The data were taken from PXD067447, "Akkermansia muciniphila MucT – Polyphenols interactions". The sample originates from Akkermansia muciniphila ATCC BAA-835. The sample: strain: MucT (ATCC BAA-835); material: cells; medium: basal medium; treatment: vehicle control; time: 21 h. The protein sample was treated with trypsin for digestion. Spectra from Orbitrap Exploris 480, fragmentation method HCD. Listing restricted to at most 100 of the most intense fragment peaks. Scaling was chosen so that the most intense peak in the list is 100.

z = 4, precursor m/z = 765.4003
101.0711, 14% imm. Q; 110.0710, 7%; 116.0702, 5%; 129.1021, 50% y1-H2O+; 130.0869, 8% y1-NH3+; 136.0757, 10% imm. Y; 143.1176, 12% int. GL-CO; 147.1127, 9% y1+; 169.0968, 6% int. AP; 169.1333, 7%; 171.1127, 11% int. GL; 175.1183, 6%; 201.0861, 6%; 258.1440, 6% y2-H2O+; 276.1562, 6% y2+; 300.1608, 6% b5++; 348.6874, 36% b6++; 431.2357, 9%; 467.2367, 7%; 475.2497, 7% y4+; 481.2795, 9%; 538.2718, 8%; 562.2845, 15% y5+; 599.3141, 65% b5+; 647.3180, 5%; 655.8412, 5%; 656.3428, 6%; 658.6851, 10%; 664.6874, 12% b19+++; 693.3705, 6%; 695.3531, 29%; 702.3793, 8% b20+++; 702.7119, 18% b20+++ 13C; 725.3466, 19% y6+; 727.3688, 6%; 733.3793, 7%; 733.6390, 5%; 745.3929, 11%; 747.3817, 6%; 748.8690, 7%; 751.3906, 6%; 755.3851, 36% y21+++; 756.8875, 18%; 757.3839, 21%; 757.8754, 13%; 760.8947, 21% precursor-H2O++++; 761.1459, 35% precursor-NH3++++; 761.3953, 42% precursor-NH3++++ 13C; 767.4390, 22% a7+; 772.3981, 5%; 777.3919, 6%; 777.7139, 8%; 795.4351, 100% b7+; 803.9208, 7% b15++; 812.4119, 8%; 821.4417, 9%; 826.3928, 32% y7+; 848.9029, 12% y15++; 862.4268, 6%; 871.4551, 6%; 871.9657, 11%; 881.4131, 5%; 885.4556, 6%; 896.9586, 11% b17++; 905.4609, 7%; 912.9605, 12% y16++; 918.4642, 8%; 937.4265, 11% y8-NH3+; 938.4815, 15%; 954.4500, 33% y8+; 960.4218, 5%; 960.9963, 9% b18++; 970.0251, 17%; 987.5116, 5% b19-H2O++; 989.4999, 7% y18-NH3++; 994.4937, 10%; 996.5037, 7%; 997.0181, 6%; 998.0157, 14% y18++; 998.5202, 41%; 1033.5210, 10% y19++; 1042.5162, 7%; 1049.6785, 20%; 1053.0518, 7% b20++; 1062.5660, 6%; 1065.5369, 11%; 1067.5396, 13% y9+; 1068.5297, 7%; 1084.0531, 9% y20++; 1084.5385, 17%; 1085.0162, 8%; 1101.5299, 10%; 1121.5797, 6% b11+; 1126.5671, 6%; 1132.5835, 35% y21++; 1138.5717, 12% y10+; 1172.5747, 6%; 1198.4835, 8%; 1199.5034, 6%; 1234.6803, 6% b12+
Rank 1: ERELAPVPTAGLKEDGEKAIQTYSAQEK
Assignment confidence: 99%
Calculated monoisotopic mass: 3057.5619 Da; Mass error: +3.3 ppm; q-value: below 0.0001; Source protein: Organic solvent tolerance-like N-terminal domain-containing protein (Amuc_0678, B2UPY0); Protein positions: 62-89; Species: Akkermansia muciniphila; Observed mass: 3057.572 Da; Residues whose order the peaks leave open: E1-A5, E14-D15, G16-E17, A25-Q26